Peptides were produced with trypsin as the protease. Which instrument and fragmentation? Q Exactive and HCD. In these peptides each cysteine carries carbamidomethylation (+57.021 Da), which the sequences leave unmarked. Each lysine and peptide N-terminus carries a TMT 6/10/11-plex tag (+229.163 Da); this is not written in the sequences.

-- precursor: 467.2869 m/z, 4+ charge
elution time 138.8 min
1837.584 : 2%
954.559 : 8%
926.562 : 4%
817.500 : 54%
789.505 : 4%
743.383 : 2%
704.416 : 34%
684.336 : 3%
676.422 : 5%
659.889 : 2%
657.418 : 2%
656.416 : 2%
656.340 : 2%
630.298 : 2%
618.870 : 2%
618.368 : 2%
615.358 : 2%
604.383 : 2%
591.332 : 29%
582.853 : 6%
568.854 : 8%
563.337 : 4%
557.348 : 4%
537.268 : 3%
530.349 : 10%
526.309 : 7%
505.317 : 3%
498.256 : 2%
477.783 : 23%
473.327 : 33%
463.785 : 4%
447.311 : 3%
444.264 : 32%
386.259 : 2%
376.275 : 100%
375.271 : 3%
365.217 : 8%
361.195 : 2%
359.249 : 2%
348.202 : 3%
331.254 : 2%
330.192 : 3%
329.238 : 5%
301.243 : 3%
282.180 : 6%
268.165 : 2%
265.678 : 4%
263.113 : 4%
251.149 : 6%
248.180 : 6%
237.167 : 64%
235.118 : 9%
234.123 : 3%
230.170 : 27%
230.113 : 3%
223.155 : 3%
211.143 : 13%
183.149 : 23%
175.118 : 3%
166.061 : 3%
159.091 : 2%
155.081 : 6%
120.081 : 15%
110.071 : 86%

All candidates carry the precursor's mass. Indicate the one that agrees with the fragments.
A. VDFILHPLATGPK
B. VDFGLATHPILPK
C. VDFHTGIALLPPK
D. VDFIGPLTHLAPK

VDFILHPLATGPK, candidate A. Matched ions (b and y): 15 for A, 6 for B, 6 for C and 7 for D.

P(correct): 0.99
What each peak is: imm(H) = 110.071, imm(F) = 120.081, int(GP) = 155.081, int(PL-CO) = 183.149, int(PL) = 211.143, int(LH-CO) = 223.155, int(ATG) = 230.113, tag ion = 230.170, int(HP) = 235.118, y2++ = 237.167, int(LH) = 251.149, y3++ = 265.678, int(PLA) = 282.180, a1+ = 301.243, b1+ = 329.238, int(LHP) = 348.202, y1-NH3+ = 359.249, y1+ = 376.275, b2+ = 444.264, y2+ = 473.327, b6++ = 477.783, b7++ = 526.309, y3+ = 530.349, a3+ = 563.337, b8++ = 582.853, b3+ = 591.332, b9++ = 618.368, b9++ isotope = 618.870, b10-H2O++ = 659.889, a4+ = 676.422, b4+ = 704.416, a5+ = 789.505, b5+ = 817.500, a6+ = 926.562, b6+ = 954.559